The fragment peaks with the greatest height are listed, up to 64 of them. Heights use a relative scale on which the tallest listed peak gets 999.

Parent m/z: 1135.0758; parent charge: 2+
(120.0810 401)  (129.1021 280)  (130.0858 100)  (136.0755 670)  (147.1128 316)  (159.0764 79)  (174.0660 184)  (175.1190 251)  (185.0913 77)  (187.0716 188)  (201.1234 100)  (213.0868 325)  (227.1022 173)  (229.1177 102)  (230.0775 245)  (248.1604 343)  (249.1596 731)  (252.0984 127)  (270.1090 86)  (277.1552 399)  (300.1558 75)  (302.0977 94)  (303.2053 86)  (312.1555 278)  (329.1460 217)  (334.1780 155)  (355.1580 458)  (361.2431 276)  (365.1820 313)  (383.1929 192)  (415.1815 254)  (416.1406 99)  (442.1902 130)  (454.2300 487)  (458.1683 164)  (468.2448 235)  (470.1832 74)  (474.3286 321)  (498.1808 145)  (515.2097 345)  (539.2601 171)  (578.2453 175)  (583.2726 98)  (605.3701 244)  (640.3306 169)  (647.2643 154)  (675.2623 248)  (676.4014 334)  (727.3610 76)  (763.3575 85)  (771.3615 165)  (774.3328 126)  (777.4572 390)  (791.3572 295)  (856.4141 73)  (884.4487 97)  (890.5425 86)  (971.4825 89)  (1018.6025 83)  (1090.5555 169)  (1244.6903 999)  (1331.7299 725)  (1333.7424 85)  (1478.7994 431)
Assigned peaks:
147.1128 y1
248.1604 y2
361.2431 y3
474.3286 y4
605.3701 y5
676.4014 y6
777.4572 y7
890.5425 y8
1018.6025 y9
1244.6903 y11
1331.7299 y12
1478.7994 y13
277.1552 b2
334.1780 b3
578.2453 b5
791.3572 b7
129.1021 y1-18
130.0858 y1-17
675.2623 b6-17
774.3328 b7-17
249.1596 a2
763.3575 a7
159.0764 int(GE-28)
185.0913 int(SP)
187.0716 int(GE)
227.1022 int(PE)
230.0775 int(DN)
300.1558 int(LGE)
302.0977 int(GED)
329.1460 int(DNV)
415.1815 int(LGED)
416.1406 int(GEDN)
442.1902 int(SPEQ)
468.2448 int(PEQI)
640.3306 int(PEQITA)
120.0810 immonium F
136.0755 immonium Y
Call: YLGEDNVFSPEQITAMLLTK
Reliability: 99%
Close rivals: none close
Explained intensity: 68%
Backbone bonds with an ion: 15 of 19
Order not fixed by the main ion series: Y1-L2, E4-D5, N6-V7, P10-E11

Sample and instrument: The study covers Spodoptera frugiperda and Trichoplusia ni. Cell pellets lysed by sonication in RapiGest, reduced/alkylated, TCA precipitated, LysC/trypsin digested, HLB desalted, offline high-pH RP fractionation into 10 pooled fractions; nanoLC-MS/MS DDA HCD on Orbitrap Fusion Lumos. Protease used: trypsin. Processing: isotope clusters collapsed and converted to charge 1; other peaks left as measured.